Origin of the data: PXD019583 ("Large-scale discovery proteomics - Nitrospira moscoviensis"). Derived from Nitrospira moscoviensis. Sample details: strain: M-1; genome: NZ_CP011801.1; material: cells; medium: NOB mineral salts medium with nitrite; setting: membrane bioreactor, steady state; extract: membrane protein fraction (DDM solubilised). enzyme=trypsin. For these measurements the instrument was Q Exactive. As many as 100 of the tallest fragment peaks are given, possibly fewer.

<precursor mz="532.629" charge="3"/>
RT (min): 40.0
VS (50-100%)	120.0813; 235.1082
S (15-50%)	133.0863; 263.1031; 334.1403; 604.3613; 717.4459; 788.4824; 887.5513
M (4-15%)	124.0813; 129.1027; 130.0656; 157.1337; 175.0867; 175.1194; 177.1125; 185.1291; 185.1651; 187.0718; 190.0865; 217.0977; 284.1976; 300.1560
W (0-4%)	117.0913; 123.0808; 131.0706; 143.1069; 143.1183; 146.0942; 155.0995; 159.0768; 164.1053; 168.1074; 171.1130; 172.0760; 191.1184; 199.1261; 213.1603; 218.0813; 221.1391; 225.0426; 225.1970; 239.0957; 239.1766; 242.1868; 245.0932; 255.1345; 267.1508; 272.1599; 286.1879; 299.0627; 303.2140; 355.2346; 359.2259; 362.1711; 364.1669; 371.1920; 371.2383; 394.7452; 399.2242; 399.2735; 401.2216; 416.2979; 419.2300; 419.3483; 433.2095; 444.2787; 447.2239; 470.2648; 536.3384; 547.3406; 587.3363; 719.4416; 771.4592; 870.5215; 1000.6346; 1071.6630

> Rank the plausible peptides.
{"DFFDALVALGMLKR": 0.99}

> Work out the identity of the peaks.
235.1082 a2
120.0813 Imm-F
788.4824 y7
263.1031 b2
334.1403 internal FDA
604.3613 y5
887.5513 y8
717.4459 y6
300.1560 internal DAL
175.1194 y1
187.0718 internal DA
185.1291 internal AL
157.1337 internal AL-CO
284.1976 internal ALV
185.1651 internal LV-CO
399.2242 internal DALV
394.7452 y7++
447.2239 internal FDAL
416.2979 y3
213.1603 internal LV
444.2787 y8++
1000.6346 y9
359.2259 y6++
547.3406 y4
303.2140 y2
245.0932 b2-H2O
1071.6630 y10
159.0768 internal DA-CO
171.1130 internal VA
771.4592 y7-NH3
143.1183 internal VA-CO
355.2346 internal ALVA
587.3363 y5-NH3
286.1879 y2-NH3
242.1868 internal LK
399.2735 y3-NH3
870.5215 y8-NH3
536.3384 y10++

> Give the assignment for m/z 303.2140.
m/z 303.2140 represents y2, namely the last 2 residues (KR), charge 1+.

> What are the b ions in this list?
b2.

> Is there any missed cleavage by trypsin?
Yes: after K13 (1 in all).